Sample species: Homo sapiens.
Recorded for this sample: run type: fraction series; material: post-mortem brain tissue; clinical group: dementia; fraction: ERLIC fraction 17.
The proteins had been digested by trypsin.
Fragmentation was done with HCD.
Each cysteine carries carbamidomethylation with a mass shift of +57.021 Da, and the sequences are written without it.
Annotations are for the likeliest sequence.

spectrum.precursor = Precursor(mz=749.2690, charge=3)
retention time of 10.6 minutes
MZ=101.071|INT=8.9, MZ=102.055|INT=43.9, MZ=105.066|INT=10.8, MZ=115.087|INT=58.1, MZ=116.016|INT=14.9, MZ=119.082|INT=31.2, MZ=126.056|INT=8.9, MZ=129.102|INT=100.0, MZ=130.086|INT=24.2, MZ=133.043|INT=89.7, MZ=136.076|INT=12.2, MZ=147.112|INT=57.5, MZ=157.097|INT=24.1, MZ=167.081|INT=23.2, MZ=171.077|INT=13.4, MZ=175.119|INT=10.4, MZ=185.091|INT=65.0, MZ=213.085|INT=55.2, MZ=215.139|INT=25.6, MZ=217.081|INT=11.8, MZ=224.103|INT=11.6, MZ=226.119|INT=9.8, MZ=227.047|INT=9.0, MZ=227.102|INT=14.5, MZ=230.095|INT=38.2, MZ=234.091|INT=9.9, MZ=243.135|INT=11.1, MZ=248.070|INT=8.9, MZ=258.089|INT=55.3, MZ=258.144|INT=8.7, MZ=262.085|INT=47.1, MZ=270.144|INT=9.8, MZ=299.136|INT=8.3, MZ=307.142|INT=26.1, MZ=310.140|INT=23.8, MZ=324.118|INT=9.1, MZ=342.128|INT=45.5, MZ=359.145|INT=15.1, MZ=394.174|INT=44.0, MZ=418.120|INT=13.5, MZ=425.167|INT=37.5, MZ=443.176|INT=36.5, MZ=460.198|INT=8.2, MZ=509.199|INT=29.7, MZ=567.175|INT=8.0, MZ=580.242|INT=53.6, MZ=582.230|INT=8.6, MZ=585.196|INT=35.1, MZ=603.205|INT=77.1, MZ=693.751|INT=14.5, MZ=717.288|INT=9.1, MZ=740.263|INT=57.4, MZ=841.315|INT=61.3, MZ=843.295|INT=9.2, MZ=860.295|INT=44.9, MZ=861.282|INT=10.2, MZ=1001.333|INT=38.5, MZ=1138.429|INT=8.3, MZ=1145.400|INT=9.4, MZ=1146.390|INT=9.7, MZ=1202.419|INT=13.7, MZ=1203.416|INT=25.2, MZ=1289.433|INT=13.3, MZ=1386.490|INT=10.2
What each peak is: 102.055 [imm(E)] | 129.102 [y1-H2O] | 130.086 [y1-NH3] | 133.043 [imm(C(cam))] | 147.112 [y1] | 185.091 [a2] | 213.085 [b2] | 227.102 [PE internal] | 230.095 [CP-CO internal] | 234.091 [TC-CO internal] | 248.070 [SC internal] | 258.089 [CP internal] | 262.085 [TC internal] | 299.136 [PSGG internal] | 307.142 [y2] | 324.118 [b3-H2O] | 342.128 [b3] | 394.174 [y3] | 418.120 [CPC internal] | 425.167 [b4-H2O] | 443.176 [b4] | 509.199 [y4] | 580.242 [y5] | 585.196 [b5-H2O] | 603.205 [b5] | 693.751 [y13^2] | 740.263 [y6] | 841.315 [y7] | 860.295 [b7] | 1001.333 [y8] | 1145.400 [y10] | 1202.419 [y11] | 1289.433 [y12] | 1386.490 [y13]
Candidates, best first:
  DPETCPCPSGGSCTCADSCK | 99%
Elemental formula: C83H132N26O37S5
Theoretical neutral mass: 2244.7850 Da
Mass error: +0.1 ppm
Matched intensity: 74%
Protein: Metallothionein-3 (MT3, P25713)
Residues: 2-21
Taxon: Homo sapiens
Observed mass: 2244.785 Da